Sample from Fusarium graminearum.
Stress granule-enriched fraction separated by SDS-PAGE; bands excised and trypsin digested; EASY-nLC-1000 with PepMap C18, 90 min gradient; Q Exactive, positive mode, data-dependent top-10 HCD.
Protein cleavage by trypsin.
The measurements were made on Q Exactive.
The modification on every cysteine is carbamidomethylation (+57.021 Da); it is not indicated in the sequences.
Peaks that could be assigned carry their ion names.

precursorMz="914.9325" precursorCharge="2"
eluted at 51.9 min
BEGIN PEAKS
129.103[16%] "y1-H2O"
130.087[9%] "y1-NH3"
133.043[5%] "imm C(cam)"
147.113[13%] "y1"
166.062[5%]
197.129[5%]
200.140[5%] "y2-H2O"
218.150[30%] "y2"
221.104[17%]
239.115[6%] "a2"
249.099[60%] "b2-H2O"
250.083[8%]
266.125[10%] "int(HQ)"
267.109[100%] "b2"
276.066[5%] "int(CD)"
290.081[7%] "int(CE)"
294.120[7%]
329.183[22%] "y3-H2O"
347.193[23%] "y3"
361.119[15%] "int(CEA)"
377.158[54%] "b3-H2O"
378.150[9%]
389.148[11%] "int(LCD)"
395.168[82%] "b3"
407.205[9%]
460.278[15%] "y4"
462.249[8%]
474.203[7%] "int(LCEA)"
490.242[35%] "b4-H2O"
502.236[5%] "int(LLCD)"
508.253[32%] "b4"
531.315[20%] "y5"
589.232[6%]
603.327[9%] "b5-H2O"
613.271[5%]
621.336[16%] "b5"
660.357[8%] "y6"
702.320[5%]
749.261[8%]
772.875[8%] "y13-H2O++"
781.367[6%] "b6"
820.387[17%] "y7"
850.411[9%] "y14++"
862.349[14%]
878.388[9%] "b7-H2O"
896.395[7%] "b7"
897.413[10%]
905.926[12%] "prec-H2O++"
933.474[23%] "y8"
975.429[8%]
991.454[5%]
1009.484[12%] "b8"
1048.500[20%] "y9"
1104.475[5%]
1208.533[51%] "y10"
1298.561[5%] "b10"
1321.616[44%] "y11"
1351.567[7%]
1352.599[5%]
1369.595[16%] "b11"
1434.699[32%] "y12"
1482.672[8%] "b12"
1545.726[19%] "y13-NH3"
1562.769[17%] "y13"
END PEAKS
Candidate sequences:
1. EHQLLCDLCEAIEAK | 99%
Modifications: only the fixed ones | Formula: C76H125N21O27S2 | Theoretical neutral mass: 1827.8495 Da | Precursor error: +0.5 ppm | Explained intensity: 86% | Stretches of unproven order: none